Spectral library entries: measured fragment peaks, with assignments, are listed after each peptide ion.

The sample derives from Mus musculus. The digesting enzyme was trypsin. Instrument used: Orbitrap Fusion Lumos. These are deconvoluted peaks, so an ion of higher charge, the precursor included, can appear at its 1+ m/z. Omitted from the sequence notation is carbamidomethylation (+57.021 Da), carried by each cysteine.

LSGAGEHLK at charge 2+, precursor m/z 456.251
```
{110.071, 2.9} (immonium H);
{125.107, 1.7};
{129.102, 3.3} (y1-H2O);
{147.113, 3.6} (y1);
{148.069, 1.7};
{155.118, 1.7};
{173.128, 18.6} (a2);
{175.119, 2.2};
{185.128, 1.8};
{201.123, 13.5} (b2);
{235.108, 2.7};
{240.134, 4.7} (b3-H2O);
{258.144, 3.3} (b3);
{260.196, 2.6} (y2);
{316.169, 3.4};
{343.208, 3.5};
{397.254, 3.6} (y3);
{403.208, 2.3};
{421.189, 1.5};
{424.712, 1.9};
{452.189, 2.0};
{539.220, 1.9};
{565.271, 5.3};
{568.223, 2.4};
{583.320, 14.5} (y5);
{624.311, 1.8} (a7);
{648.330, 1.5};
{652.302, 5.5} (b7);
{654.355, 8.3} (y6);
{693.366, 1.9} (y7-H2O);
{711.377, 76.9} (y7);
{727.370, 2.7};
{753.314, 2.5};
{763.370, 2.8};
{780.397, 4.0} (y8-H2O);
{798.408, 100.0} (y8);
{808.395, 4.6};
{866.397, 3.7};
{876.453, 2.3};
{893.487, 4.0}
```
Conf.: 99%